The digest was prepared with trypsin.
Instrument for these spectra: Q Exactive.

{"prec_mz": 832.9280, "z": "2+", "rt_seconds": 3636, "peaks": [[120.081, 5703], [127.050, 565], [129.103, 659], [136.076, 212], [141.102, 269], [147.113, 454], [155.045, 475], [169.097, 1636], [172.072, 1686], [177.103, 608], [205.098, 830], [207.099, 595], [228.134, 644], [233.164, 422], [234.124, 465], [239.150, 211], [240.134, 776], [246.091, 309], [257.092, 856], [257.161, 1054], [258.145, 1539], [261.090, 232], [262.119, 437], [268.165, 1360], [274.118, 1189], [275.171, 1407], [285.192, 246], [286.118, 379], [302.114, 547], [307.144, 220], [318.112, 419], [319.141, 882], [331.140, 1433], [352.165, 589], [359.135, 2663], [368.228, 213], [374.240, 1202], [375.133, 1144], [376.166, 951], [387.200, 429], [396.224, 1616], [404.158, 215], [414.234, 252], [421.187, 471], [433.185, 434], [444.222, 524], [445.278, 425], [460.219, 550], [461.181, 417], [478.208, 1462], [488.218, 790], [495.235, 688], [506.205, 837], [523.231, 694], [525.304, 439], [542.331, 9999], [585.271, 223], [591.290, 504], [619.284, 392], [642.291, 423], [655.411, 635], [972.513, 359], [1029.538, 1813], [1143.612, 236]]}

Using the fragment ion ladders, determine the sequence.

Precursor record: m/z 832.9280 | charge 2+ | neutral mass 1663.841 Da.

The y ladder begins at 19.018 (water plus a proton) and is read from the C-terminus:
y1 147.113: +128.095 = K
y2 275.171: +128.058 = Q
y3 374.240: +99.069 = V
y4 445.278: +71.038 = A
y5 542.331: +97.053 = P
y6 655.411: +113.080 = L/I
y? 972.513: +317.102 = tentatively M + W, order unknown
y? 1029.538: +57.025 = G
Spacing between the final y ion and MH+: 635.31 = residues left unassigned

Here is the b series, read from the N-terminus and starting from a proton (1.007):
b2 172.072: +171.065 = tentatively G + N, order unknown
b3 319.141: +147.069 = F
b4 376.166: +57.025 = G
b5 523.231: +147.065 = F

The complement of y 1029.538 lies 113.09 from b 523.231: L/I

What the steps support is [gap 171.065]FGFLG[gap 317.102]LPAVQK; they leave the rest open. Read L as L or I.

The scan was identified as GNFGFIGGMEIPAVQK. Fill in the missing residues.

171.065: GN, 171.064 by calculation
317.102: GME, 317.105 by calculation
The peptide's calculated mass is 1663.839 Da.

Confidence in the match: 0.99
Fragment annotation:
imm(F): 120.081
y1-H2O: 129.103
int PA-CO: 141.102
y1: 147.113
b2-NH3: 155.045
int PA: 169.097
b2: 172.072
int FG-CO: 177.103
int FG: 205.098
int VQ: 228.134
int NF-CO: 234.124
int GGM: 246.091
y2-H2O: 257.161
y2-NH3: 258.145
int ME: 261.090
int NF: 262.119
int PAV: 268.165
y2: 275.171
b3-NH3: 302.114
int GME: 318.112
b3: 319.141
int FGF: 352.165
b4-NH3: 359.135
y3: 374.240
int GGME: 375.133
b4: 376.166
int PAVQ: 396.224
y4: 445.278
a5: 495.235
b5-NH3: 506.205
b5: 523.231
y5-NH3: 525.304
y5: 542.331
b6-NH3: 619.284
y6: 655.411
y9: 972.513
y10: 1029.538